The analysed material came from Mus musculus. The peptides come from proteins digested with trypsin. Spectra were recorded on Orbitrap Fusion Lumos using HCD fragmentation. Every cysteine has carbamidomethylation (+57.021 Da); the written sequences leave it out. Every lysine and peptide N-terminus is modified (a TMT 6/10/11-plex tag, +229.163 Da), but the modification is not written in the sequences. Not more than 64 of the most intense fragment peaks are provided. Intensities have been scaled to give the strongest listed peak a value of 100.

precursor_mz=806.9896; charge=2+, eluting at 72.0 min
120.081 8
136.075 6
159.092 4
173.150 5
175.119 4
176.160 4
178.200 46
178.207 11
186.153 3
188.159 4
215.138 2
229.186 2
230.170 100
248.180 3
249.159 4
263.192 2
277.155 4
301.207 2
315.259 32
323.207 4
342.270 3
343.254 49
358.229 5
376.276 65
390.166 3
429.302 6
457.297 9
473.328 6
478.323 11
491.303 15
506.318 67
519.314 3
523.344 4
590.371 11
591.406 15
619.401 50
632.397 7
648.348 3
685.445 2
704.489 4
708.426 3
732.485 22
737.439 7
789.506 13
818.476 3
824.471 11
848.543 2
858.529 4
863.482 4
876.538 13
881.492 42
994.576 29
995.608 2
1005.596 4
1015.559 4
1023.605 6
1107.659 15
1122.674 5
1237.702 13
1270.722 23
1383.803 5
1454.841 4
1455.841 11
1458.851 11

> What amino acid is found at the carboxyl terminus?
Lysine, i.e. K.

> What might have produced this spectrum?
IYIIGSFVDK
Conf.: confident, 99%
Close rivals: n/a

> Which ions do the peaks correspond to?
imm(F) (120.08) | imm(Y) (136.08) | tag ion (230.17) | internal YI-CO (249.16) | internal YI (277.16) | a1 (315.26) | b1 (343.25) | y1 (376.28) | a2 (478.32) | y2 (491.30) | b2 (506.32) | y3 (590.37) | a3 (591.41) | b3 (619.40) | a4 (704.49) | b4 (732.49) | y4 (737.44) | b5 (789.51) | y5 (824.47) | a6 (848.54) | b6-H2O (858.53) | y6-H2O (863.48) | b6 (876.54) | y6 (881.49) | y7 (994.58) | a7 (995.61) | b7-H2O (1005.60) | b7 (1023.61) | y8 (1107.66) | b8 (1122.67) | b9 (1237.70) | y9 (1270.72)